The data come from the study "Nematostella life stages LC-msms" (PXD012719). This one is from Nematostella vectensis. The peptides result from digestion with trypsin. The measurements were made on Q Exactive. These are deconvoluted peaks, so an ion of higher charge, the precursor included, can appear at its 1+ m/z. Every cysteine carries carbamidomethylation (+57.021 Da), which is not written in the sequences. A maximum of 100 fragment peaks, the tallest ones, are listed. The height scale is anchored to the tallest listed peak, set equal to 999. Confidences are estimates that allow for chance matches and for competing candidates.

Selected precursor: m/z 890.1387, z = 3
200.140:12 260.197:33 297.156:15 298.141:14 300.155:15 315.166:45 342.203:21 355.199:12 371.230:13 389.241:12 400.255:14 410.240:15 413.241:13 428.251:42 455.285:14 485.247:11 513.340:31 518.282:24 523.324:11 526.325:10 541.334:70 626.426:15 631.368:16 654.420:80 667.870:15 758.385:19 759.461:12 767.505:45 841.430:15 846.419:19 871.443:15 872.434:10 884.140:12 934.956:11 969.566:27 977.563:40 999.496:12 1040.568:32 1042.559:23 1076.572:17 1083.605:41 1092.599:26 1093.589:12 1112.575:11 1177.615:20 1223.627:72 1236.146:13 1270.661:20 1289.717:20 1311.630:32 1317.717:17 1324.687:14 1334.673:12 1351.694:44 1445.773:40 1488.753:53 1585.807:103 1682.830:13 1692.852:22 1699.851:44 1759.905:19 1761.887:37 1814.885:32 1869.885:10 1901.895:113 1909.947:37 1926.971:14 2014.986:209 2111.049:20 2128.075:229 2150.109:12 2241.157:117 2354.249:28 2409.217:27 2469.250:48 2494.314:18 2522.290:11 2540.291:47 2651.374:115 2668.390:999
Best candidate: KADLLIISDNPHQMDAFKLEEIK
Chance of being right: 99%
PTMs: none | Molecular formula: C119H194N30O37S | Calculated monoisotopic mass: 2667.3942 Da | Mass error: +0.0 ppm | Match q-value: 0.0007 | Measured neutral mass: 2667.394 Da
Marked peaks:
b2 200.140
y2 260.197
b3-H2O 297.156
b3-NH3 298.141
ADL internal 300.155
b3 315.166
DLL internal 342.203
y3-H2O 371.230
y3 389.241
a4 400.255
b4-H2O 410.240
ADLL internal 413.241
b4 428.251
DLLI internal 455.285
a5 513.340
y4 518.282
b5-H2O 523.324
b5 541.334
a6 626.426
y5 631.368
b6 654.420
y6 759.461
b7 767.505
y14-H2O++ 841.430
b15++ 846.419
precursor-H2O+++ 884.140
b9 969.566
y8 977.563
y17-NH3++ 999.496
b10 1083.605
y9 1092.599
y19-NH3++ 1112.575
y20++ 1177.615
y10 1223.627
y22++ 1270.661
a12 1289.717
b12 1317.717
y11-NH3 1334.673
y11 1351.694
b13 1445.773
y12 1488.753
y13 1585.807
y14-NH3 1682.830
y14 1699.851
y15 1814.885
y16 1901.895
b17 1909.947
y17 2014.986
y18-NH3 2111.049
y18 2128.075
y19 2241.157
y20 2354.249
b21 2409.217
y21 2469.250
a22 2494.314
b22 2522.290
y22 2540.291
precursor 2668.390